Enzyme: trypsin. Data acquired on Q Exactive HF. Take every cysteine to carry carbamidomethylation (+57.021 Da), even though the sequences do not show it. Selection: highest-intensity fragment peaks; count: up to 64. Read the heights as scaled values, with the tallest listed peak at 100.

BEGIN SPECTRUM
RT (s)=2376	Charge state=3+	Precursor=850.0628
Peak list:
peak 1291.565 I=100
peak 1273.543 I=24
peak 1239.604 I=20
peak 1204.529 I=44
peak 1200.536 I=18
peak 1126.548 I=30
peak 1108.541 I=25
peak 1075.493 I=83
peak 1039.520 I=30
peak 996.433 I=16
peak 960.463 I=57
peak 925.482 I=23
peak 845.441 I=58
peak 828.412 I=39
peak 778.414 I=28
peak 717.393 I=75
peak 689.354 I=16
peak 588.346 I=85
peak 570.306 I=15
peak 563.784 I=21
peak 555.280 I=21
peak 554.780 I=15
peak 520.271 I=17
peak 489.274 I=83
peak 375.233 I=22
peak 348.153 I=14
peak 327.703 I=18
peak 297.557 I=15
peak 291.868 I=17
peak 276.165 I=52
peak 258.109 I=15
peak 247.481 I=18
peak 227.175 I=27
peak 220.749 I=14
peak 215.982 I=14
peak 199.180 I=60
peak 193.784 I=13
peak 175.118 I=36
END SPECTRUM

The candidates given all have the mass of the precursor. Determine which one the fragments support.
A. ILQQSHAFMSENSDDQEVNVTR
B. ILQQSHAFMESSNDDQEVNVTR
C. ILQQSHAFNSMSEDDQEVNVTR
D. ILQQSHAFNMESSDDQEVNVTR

C, that is, ILQQSHAFNSMSEDDQEVNVTR. Matched b and y ions: 12 for A, 12 for B, 18 for C and 14 for D.

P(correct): 99%
Peak labels: 175.12 y1 | 199.18 a2 | 227.18 b2 | 276.17 y2 | 375.23 y3 | 489.27 y4 | 520.27 b9 2+ | 554.78 b10-H2O 2+ | 555.28 b10-NH3 2+ | 563.78 b10 2+ | 588.35 y5 | 689.35 b6-H2O | 717.39 y6 | 778.41 b7 | 828.41 y7-NH3 | 845.44 y7 | 925.48 b8 | 960.46 y8 | 1039.52 b9 | 1075.49 y9 | 1108.54 b10-H2O | 1126.55 b10 | 1204.53 y10 | 1239.60 b11-H2O | 1273.54 y11-H2O | 1291.57 y11